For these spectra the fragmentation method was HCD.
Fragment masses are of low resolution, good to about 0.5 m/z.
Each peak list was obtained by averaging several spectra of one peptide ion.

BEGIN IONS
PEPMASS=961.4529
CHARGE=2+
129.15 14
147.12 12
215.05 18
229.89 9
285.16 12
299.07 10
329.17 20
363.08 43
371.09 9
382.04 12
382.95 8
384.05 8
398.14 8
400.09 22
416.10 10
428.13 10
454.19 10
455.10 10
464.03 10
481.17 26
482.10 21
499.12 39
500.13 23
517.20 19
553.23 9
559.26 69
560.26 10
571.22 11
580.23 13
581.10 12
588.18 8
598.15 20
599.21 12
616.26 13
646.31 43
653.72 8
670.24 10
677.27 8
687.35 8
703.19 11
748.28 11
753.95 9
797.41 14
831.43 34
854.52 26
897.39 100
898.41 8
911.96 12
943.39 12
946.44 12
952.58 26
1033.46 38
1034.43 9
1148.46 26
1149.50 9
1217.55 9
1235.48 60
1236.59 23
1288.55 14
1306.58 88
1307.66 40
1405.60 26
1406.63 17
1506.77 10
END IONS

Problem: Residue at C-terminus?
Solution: Lysine, written K.

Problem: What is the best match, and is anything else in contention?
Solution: VDNSTVASDSDGKSPVSEK
Chance of being right: 0.99

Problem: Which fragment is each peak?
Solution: 147.12 y1 +K; 363.08 y3 +SE; 559.26 y5 +PV; 646.31 y6 +S; 831.43 y8 +GK; 946.44 y9 +D; 1033.46 y10 +S; 1235.48 y12 +SD; 1306.58 y13 +A; 653.72 y13^2; 1405.60 y14 +V; 1506.77 y15 +T; 753.95 y15^2; 797.41 y16^2 +S; 854.52 y17^2 +N; 911.96 y18^2 +D; 215.05 b2 +VD; 329.17 b3 +N; 416.10 b4 +S; 517.20 b5 +T; 616.26 b6 +V; 687.35 b7 +A; 129.15 y1-H2O; 1217.55 y12-H2O; 1288.55 y13-H2O; 398.14 b4-H2O; 499.12 b5-H2O; 598.15 b6-H2O; 670.24 b7-NH3; 588.18 a6; 1148.46 y11 or b12; 952.58 parent-H2O^2; 560.26 y5+i; 1034.43 y10+i; 1236.59 y12+i; 1307.66 y13+i; 1406.63 y14+i

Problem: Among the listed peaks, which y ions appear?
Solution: y1, y3, y5, y6, y8, y9, y10, y12, y13, y14, y15, y16, y17 and y18.